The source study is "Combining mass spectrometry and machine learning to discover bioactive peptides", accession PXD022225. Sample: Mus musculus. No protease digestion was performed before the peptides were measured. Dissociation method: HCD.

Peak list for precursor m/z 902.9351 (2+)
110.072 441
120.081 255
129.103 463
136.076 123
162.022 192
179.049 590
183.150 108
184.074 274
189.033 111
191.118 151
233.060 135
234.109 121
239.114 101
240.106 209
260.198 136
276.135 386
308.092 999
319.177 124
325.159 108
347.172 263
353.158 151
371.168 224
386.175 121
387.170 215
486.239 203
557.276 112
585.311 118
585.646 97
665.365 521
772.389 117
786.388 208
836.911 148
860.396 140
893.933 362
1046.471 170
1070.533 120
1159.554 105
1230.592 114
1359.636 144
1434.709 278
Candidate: AFGAVEAISDRTCIHTN [high]
Molecular formula: C76H121N23O26S
Monoisotopic mass: 1803.8574 Da
Intensity explained: 43%
Cleavages seen: 9 of 16
Taxon: Mus musculus
Observed mass: 1803.856 Da
Residues whose order the peaks leave open: A1-G3, S9-I14
Ion assignments: immonium H (110.07) | immonium F (120.08) | a2 (191.12) | y2 (234.11) | internal HT (239.11) | b3 (276.14) | a4 (319.18) | b4 (347.17) | y3-H2O (353.16) | y3 (371.17) | b6-H2O (557.28) | b15²⁺ (786.39) | b16²⁺ (836.91) | prec-H2O²⁺ (893.93) | y9 (1046.47) | y10 (1159.55) | y11 (1230.59) | y12 (1359.64) | b14 (1434.71)